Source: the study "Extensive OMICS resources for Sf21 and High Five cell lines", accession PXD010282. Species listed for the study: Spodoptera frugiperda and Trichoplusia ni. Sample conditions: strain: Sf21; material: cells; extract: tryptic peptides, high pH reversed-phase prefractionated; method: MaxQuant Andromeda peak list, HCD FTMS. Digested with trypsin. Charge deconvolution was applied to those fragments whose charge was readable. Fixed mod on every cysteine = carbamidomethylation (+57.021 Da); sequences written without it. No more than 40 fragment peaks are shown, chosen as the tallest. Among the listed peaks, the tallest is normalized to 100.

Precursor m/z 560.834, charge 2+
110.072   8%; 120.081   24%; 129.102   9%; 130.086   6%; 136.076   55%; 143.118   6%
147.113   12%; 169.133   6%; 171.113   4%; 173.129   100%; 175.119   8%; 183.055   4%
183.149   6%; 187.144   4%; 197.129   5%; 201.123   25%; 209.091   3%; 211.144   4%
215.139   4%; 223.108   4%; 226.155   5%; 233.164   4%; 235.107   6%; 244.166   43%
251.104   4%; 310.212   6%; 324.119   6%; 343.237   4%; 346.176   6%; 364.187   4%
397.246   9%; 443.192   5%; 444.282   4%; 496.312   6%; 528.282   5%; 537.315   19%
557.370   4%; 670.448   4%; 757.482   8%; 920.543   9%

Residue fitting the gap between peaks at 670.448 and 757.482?
Observed difference: 87.034. Matching residue: serine (S). Residue mass: 87.032.

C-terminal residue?
K, lysine.

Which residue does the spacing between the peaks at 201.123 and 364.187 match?
Here the gap is 163.064, a match for tyrosine (Y) with its residue mass of 163.063.

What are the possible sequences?
SLYSLLTVPK (almost certain)

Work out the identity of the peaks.
147.113 = y1, 244.166 = y2, 343.237 = y3, 444.282 = y4, 557.370 = y5, 670.448 = y6, 757.482 = y7, 920.543 = y8, 201.123 = b2, 364.187 = b3, 129.102 = y1-18, 130.086 = y1-17, 226.155 = y2-18, 346.176 = b3-18, 173.129 = a2, 169.133 = int. VP-28, 187.144 = int. LT-28, 197.129 = int. VP, 215.139 = int. LT, 223.108 = int. YS-28, 251.104 = int. YS, 136.076 = imm. Y

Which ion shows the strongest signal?
Identity of m/z 173.129: a2 - the first 2 residues (SL), charge 1+, minus CO.

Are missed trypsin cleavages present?
No, none.

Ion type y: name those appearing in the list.
y1, y2, y3, y4, y5, y6, y7 and y8.

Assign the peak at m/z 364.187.
Ion b3 is the peak at m/z 364.187: the first 3 residues (SLY), charge 1+.